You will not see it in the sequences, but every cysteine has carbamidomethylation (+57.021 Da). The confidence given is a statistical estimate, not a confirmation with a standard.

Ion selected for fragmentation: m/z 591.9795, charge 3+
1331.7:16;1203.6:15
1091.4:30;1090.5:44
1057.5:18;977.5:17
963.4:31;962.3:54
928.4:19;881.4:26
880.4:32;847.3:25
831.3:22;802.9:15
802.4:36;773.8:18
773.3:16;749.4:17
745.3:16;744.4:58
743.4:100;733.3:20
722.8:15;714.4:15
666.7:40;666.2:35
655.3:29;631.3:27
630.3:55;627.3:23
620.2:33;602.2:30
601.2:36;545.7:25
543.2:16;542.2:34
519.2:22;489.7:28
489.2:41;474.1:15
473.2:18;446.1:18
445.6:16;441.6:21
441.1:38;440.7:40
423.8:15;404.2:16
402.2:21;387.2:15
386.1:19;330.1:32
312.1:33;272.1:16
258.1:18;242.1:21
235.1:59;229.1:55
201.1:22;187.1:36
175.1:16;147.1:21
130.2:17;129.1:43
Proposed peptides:
#1 IDTIGAIKDNLTDEQK 0.99
Modified residues: none
Error: +0.6 ppm
Matched intensity: 39%
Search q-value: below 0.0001
Order taken from the database: G5-A6, E14-Q15
Explained peaks:
1331.7:16 = y_12;1203.6:15 = y_10
1091.4:30 = y_9 iso1;1090.5:44 = y_9
1057.5:18 = ?;977.5:17 = ?
963.4:31 = y_8 iso1;962.3:54 = y_8
928.4:19 = ?;881.4:26 = ?
880.4:32 = ?;847.3:25 = y_7
831.3:22 = y_15^2;802.9:15 = ?
802.4:36 = ?;773.8:18 = y_14^2
773.3:16 = ?;749.4:17 = ?
745.3:16 = ?;744.4:58 = ?
743.4:100 = ?;733.3:20 = y_6
722.8:15 = y_13^2;714.4:15 = ?
666.7:40 = y_12^2;666.2:35 = ?
655.3:29 = ?;631.3:27 = ?
630.3:55 = ?;627.3:23 = ?
620.2:33 = y_5;602.2:30 = ?
601.2:36 = ?;545.7:25 = y_9^2
543.2:16 = ?;542.2:34 = ?
519.2:22 = y_4;489.7:28 = ?
489.2:41 = ?;474.1:15 = ?
473.2:18 = ?;446.1:18 = ?
445.6:16 = ?;441.6:21 = ?
441.1:38 = ?;440.7:40 = ?
423.8:15 = ?;404.2:16 = y_3
402.2:21 = y_10^3;387.2:15 = ?
386.1:19 = y_3-18;330.1:32 = b_3
312.1:33 = b_3-18;272.1:16 = ?
258.1:18 = y_2-17;242.1:21 = ?
235.1:59 = ?;229.1:55 = b_2
201.1:22 = a_2;187.1:36 = ?
175.1:16 = ?;147.1:21 = y_1
130.2:17 = ?;129.1:43 = y_1-18

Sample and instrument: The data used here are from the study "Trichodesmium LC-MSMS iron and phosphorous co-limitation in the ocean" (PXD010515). Species: Trichodesmium erythraeum IMS101. Sample conditions: strain: IMS101. The peptides come from proteins digested with trypsin. Spectra from Orbitrap Fusion. Fragments were measured at unit resolution, so match them within 0.5 m/z.